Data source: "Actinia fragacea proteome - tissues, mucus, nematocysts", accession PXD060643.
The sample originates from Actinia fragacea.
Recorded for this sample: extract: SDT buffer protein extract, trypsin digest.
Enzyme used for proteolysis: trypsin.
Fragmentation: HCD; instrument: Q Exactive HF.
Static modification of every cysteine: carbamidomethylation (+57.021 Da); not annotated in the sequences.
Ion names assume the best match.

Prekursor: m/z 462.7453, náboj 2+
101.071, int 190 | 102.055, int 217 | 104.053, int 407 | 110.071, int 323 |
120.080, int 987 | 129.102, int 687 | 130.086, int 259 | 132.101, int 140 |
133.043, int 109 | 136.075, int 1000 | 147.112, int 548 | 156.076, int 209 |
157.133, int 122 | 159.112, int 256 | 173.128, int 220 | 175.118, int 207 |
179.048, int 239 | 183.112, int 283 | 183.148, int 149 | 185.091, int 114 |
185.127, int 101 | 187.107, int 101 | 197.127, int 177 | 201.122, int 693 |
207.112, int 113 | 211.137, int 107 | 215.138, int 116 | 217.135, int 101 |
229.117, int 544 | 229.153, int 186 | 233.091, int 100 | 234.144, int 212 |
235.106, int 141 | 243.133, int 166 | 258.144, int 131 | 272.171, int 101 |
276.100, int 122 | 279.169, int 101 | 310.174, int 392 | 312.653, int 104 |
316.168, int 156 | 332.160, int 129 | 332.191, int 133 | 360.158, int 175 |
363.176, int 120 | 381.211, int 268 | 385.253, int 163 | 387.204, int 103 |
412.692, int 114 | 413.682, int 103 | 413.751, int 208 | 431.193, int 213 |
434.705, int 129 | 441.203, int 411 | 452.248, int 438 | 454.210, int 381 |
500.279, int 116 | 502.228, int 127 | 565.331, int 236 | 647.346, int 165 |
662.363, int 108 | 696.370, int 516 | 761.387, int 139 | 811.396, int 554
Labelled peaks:
imm M 104.053
y1-H2O 129.102
y1-NH3 130.086
imm Y 136.075
y1 147.112
a2 201.122
b2 229.117
y2 310.174
int MLA 316.168
a3 332.160
b3 360.158
y3 381.211
int MLAA 387.204
int DMLA 431.193
y4 452.248
y5 565.331
y6 696.370
y7 811.396
Peptide call: LDMLAAYK - 99%
Mods: none | Elemental formula: C42H69N9O12S | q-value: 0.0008 | Measured neutral mass: 923.476 Da | Termini: one end was not made by the enzyme | Order not shown by the fragments: none